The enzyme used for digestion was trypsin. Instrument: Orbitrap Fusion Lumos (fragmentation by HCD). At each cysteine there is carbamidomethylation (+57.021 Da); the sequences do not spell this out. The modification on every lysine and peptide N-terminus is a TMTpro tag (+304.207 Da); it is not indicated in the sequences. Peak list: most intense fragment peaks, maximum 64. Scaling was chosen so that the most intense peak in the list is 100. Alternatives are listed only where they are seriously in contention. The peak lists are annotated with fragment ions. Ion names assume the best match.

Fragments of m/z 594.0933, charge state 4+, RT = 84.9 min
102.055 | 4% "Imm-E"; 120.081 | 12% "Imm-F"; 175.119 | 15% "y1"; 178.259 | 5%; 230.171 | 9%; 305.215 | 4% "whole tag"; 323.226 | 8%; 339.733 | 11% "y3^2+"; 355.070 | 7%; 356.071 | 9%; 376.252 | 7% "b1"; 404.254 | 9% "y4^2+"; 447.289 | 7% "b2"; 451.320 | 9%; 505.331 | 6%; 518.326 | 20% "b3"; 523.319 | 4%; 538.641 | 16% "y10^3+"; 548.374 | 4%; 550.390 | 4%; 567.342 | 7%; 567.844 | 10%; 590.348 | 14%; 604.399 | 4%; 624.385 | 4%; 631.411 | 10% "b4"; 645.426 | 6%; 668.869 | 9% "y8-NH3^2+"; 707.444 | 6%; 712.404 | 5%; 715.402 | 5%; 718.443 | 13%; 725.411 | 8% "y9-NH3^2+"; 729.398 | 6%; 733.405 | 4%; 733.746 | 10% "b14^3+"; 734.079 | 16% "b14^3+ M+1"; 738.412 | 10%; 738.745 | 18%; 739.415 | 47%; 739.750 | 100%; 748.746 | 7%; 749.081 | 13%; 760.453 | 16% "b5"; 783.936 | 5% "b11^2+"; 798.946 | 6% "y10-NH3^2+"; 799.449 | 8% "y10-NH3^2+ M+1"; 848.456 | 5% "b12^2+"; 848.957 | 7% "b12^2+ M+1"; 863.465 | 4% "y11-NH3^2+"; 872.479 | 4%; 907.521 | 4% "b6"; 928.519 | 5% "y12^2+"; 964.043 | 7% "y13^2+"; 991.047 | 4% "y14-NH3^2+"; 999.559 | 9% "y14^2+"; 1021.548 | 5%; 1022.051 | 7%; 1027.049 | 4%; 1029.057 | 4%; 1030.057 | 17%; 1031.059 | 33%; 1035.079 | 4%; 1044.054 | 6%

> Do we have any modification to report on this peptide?
No, none to report.

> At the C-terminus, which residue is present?
That is arginine (R).

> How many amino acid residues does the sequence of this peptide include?
Residue count: 15.

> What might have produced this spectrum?
1. AAALEFLNRFEEAKR, very high

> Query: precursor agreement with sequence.
Referenced to the computed m/z of 594.0938, the error is -0.9 ppm.

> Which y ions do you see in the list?
y1, y3, y4, y10, y12, y13 and y14.

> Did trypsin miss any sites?
2 left uncut: after R9 and K14.

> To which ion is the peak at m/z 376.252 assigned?
For m/z 376.252, the assignment is b1: the first residue (A), charge 1+.